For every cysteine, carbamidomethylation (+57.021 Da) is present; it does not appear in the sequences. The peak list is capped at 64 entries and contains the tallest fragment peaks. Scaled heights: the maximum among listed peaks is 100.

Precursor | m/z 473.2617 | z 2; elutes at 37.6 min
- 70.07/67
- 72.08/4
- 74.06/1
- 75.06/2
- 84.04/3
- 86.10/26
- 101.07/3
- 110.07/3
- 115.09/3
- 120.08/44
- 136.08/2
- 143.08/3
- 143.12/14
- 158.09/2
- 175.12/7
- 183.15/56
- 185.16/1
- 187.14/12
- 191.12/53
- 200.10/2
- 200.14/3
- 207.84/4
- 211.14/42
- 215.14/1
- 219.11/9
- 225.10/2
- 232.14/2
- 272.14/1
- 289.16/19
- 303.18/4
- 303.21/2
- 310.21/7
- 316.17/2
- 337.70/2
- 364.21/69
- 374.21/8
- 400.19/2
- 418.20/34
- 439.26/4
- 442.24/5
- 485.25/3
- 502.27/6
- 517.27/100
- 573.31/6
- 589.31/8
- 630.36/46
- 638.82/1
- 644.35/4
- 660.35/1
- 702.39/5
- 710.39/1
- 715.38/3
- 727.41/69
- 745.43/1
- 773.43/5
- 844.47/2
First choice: AFPLVEGGR
Assignment confidence: almost certain
Also possible: n/a
Modifications: none
Error: +0.9 ppm
Intensity explained: 84%
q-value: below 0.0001
Protein: M20/M25/M40 family peptidase (RAM_47260, A0A9R0P7Z8)
Organism: Amycolatopsis mediterranei
Observed mass: 944.509 Da
Order not fixed by the main ion series: A1-F2
Annotation: 175.12 is y1 +R; 232.14 is y2 +G; 289.16 is y3 +G; 418.20 is y4 +E; 517.27 is y5 +V; 630.36 is y6 +L; 727.41 is y7 +P; 364.21 is y7(2+); 219.11 is b2 +AF; 316.17 is b3 +P; 158.09 is y1-NH3; 272.14 is y3-NH3; 400.19 is y4-H2O; 710.39 is y7-NH3; 191.12 is a2; 183.15 is int. PL-CO; 211.14 is int. PL; 310.21 is int. PLV; 439.26 is int. PLVE; 70.07 is imm. P; 72.08 is imm. V; 84.04 is imm. E-H2O; 86.10 is imm. L/I; 120.08 is imm. F

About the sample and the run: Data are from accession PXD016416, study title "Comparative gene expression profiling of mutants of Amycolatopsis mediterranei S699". Sample organism: Amycolatopsis mediterranei S699. Conditions of this sample: material: cells. Proteins were subjected to digestion with trypsin. Instrument = Q Exactive.